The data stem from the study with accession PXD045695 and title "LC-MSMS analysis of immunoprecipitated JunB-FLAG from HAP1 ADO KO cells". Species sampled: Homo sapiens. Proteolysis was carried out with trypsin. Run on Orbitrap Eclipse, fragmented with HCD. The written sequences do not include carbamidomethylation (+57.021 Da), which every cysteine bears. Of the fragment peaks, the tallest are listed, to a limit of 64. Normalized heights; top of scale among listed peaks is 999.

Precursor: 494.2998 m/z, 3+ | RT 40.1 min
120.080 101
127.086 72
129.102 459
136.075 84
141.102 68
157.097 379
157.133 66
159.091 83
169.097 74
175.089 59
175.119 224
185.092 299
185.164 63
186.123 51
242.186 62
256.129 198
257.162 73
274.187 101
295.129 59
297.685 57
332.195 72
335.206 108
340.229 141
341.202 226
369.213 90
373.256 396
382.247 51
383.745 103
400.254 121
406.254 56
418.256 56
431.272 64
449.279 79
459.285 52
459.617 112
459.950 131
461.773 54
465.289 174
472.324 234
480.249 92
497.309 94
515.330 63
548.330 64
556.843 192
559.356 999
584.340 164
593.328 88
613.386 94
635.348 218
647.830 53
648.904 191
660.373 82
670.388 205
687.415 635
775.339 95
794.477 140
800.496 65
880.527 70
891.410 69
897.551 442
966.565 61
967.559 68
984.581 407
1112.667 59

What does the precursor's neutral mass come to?
1479.878 Da, found by subtracting 1.00728 from the m/z and multiplying the difference by 3.

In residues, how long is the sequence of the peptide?
14 residues.

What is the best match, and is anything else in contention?
SPALKSPLQSVVVR
Reliability: 0.99
Could also be: -

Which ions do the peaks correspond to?
141.102 (internal-PA-CO); 157.097 (a2); 169.097 (internal-PA); 175.119 (y1); 185.092 (b2); 242.186 (internal-LK); 256.129 (b3); 257.162 (y2-NH3); 274.187 (y2); 332.195 (b7-H2O(2+)); 335.206 (y6-H2O(2+)); 341.202 (b7(2+)); 369.213 (b4); 373.256 (y3); 400.254 (internal-ALKS); 449.279 (y8(2+)); 461.773 (b9(2+)); 465.289 (y13(3+)); 472.324 (y4); 497.309 (b5); 548.330 (y10-NH3(2+)); 556.843 (y10(2+)); 559.356 (y5); 584.340 (b6); 613.386 (y11(2+)); 648.904 (y12(2+)); 670.388 (y6-NH3); 687.415 (y6); 794.477 (b8); 800.496 (y7); 880.527 (y8-NH3); 897.551 (y8); 966.565 (y9-H2O); 967.559 (y9-NH3); 984.581 (y9)